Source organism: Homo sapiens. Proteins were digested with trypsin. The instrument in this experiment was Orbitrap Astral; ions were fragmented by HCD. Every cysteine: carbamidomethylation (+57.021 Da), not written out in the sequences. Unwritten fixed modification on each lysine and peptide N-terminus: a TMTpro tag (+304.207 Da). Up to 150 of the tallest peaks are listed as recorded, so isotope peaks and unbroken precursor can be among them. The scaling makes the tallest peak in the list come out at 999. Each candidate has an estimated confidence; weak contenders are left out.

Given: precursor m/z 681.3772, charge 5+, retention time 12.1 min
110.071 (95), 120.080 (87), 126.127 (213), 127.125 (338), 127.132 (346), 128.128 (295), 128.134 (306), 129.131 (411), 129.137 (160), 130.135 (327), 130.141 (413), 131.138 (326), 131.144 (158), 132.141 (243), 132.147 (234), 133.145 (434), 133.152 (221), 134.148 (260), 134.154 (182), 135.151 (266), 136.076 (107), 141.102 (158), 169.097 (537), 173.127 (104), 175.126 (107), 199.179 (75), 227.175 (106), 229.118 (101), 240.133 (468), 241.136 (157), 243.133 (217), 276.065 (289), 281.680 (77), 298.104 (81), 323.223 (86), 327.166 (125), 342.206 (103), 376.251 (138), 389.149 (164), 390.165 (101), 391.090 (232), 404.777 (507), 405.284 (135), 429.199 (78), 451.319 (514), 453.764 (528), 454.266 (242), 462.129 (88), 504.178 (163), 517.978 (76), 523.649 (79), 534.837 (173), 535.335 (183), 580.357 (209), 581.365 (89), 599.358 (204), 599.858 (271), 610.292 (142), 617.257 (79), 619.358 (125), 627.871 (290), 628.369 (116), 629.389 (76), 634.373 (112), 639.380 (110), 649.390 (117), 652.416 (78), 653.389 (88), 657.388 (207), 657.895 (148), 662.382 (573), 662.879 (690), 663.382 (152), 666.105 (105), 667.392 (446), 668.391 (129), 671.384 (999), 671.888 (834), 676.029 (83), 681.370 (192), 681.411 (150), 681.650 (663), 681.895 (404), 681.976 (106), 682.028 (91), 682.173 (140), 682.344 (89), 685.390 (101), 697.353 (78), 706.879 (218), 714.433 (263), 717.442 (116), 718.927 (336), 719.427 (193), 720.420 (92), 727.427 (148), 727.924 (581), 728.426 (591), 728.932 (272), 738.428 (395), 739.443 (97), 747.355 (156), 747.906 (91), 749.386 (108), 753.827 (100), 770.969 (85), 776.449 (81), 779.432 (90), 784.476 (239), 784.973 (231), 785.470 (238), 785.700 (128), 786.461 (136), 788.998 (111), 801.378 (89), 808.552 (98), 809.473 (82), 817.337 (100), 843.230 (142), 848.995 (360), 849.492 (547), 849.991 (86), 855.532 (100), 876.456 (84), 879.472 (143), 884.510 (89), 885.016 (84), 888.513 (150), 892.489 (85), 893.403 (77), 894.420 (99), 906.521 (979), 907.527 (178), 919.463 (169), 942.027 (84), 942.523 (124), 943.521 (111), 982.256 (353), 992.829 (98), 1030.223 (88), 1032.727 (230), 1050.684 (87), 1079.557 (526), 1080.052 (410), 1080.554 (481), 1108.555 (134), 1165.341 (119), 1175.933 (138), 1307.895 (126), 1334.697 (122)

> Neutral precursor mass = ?
3401.850 Da, calculated as (m/z − 1.00728) × 5.

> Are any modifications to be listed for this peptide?
No modifications to list.

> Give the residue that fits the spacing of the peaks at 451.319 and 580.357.
A residue mass of 129.043, that of glutamate (E), matches the observed gap of 129.038.

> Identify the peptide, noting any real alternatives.
* AKPYEGSILEADCDILIPAASEK	0.99

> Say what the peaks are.
451.319 y1, 580.357 y2, 667.392 y3, 738.428 y4, 809.473 y5, 906.521 y6, 453.764 y6^2, 376.251 b1, 808.552 b2, 404.777 b2^2, 534.837 b4^2, 599.358 b5^2, 627.871 b6^2, 671.384 b7^2, 727.924 b8^2, 784.476 b9^2, 848.995 b10^2, 884.510 b11^2, 942.027 b12^2, 1079.557 b14^2, 281.680 y2-H2O^2, 649.390 y3-H2O, 720.420 y4-H2O, 888.513 y6-H2O, 619.358 b6-NH3^2, 662.382 b7-H2O^2, 662.879 b7-NH3^2, 718.927 b8-H2O^2, 141.102 int PA-CO, 169.097 int PA, 199.179 int IL-CO, 227.175 int IL, 229.118 int DI, 240.133 int PAA, 243.133 int LE, 276.065 int DC, 327.166 int PAAS, 389.149 int CDI, 390.165 int PYE, 391.090 int DCD, 429.199 int LEAD, 462.129 int ADCD, 504.178 int DCDI, 136.076 Y immonium, 126.127 tag reporter, 127.125 tag reporter, 127.132 tag reporter, 128.128 tag reporter, 128.134 tag reporter, 129.131 tag reporter, 129.137 tag reporter, 130.135 tag reporter, 130.141 tag reporter, 131.138 tag reporter, 131.144 tag reporter, 132.141 tag reporter, 132.147 tag reporter, 133.145 tag reporter, 133.152 tag reporter, 134.148 tag reporter, 134.154 tag reporter, 135.151 tag reporter, 241.136 int PAA iso1, 454.266 y6^2 iso1, 535.335 b4^2 iso1, 581.365 y2 iso1, 599.858 b5^2 iso1, 628.369 b6^2 iso1, 663.382 b7-NH3^2 iso1, 668.391 y3 iso1, 671.888 b7^2 iso1, 719.427 b8-H2O^2 iso1, 728.426 b8^2 iso1, 728.932 b8^2 iso2, 784.973 b9^2 iso1, 785.470 b9^2 iso2, 849.492 b10^2 iso1, 849.991 b10^2 iso2, 885.016 b11^2 iso1, 907.527 y6 iso1, 942.523 b12^2 iso1, 1080.052 b14^2 iso1, 1080.554 b14^2 iso2

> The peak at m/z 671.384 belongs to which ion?
For m/z 671.384, the assignment is b7^2: the first 7 residues (AKPYEGS), charge 2+.

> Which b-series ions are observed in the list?
b1, b2, b4, b5, b6, b7, b8, b9, b10, b11, b12 and b14.

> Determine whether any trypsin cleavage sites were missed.
No site was missed.